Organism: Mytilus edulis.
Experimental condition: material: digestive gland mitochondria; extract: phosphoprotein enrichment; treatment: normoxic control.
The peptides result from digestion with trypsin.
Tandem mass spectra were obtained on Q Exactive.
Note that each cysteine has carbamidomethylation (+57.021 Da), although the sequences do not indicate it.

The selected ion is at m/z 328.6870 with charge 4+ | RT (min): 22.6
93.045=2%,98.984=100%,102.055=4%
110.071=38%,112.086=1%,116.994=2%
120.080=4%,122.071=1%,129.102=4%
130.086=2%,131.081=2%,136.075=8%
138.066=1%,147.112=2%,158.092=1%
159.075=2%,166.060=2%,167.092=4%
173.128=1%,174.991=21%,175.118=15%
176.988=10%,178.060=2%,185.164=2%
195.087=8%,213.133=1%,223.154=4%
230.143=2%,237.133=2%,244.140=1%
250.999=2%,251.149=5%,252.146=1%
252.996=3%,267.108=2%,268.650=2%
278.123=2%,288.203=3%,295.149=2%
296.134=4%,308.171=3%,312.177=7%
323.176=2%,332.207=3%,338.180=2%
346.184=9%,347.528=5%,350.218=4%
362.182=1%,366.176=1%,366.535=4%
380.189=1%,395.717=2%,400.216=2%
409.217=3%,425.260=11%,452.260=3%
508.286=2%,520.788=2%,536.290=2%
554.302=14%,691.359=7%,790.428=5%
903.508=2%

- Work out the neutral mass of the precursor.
  In daltons, 1310.719, from (m/z − 1.00728) × 4.

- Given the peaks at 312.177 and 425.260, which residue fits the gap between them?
  Between the peaks lies a gap of 113.083, matching leucine or isoleucine (L/I), for which the residue mass is 113.084.

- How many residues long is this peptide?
  Peptide length = 11 residues.

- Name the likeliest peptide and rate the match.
  ITGHLVHELHR
Confidence: very high, 99%
Other contenders: none

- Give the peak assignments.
  E immonium 102.06; H immonium 110.07; R-NH3 immonium 112.09; y1-NH3 158.09; y1 175.12; y3^2 213.13; y4-H2O^2 268.65; int(TGH-H2O) 278.12; y2-NH3 295.15; int(TGH) 296.13; int(GHL) 308.17; y2 312.18; y5^2 346.18; y8^3 347.53; int(HLV) 350.22; int(HEL-H2O) 362.18; int(VHE) 366.18; y9^3 366.54; int(HEL) 380.19; y6^2 395.72; y10^3 400.22; b4 409.22; y3 425.26; y7^2 452.26; y8^2 520.79; y4-H2O 536.29; y4 554.30; y5 691.36; y6 790.43; y7 903.51

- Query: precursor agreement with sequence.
  The calculated m/z comes out at 328.6875, for an error of -1.4 ppm.